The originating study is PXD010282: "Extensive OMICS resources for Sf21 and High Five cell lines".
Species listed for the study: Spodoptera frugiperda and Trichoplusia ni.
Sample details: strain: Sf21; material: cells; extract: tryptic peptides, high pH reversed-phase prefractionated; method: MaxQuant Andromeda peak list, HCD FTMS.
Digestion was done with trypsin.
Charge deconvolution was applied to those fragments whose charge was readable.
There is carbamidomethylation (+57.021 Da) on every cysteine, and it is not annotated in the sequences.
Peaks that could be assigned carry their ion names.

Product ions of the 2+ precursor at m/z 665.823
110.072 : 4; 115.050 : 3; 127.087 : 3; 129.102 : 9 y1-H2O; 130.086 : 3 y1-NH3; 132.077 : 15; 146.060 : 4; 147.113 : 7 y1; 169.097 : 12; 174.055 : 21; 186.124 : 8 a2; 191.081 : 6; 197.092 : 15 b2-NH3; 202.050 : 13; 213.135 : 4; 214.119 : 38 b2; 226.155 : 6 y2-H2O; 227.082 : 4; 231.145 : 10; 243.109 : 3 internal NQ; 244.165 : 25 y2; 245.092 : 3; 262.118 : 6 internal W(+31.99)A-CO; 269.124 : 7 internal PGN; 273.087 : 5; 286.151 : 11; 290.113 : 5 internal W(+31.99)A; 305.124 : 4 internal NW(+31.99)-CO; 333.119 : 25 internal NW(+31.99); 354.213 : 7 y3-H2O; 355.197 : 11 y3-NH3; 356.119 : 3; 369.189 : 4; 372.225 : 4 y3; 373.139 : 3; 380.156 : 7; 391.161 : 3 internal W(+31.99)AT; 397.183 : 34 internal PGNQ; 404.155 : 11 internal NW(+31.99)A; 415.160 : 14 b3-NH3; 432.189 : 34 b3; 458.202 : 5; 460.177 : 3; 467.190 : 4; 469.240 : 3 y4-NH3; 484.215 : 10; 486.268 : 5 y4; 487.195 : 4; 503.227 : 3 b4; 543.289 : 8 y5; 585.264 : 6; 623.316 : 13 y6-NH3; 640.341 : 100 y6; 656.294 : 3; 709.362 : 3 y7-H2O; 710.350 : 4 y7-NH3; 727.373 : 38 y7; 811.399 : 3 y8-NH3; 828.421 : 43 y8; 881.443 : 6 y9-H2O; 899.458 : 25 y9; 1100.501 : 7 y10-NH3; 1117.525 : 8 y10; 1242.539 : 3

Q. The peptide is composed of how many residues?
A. Residues: 12.

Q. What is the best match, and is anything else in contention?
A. VNW(+31.99)ATSPGNQPK
Posterior probability: 90%

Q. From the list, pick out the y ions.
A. y1, y2, y3, y4, y5, y6, y7, y8, y9 and y10.

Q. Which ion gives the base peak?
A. m/z 640.341 is due to y6, that is, the last 6 residues (PGNQPK), charge 1+.

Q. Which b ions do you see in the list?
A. b2, b3 and b4.

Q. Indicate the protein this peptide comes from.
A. Nucleolysin TIAR isoform X1 (LOC118275423, A0A2H1WI71, Spodoptera frugiperda), residues 78 to 89 (not unique: other genes encoding it, 2).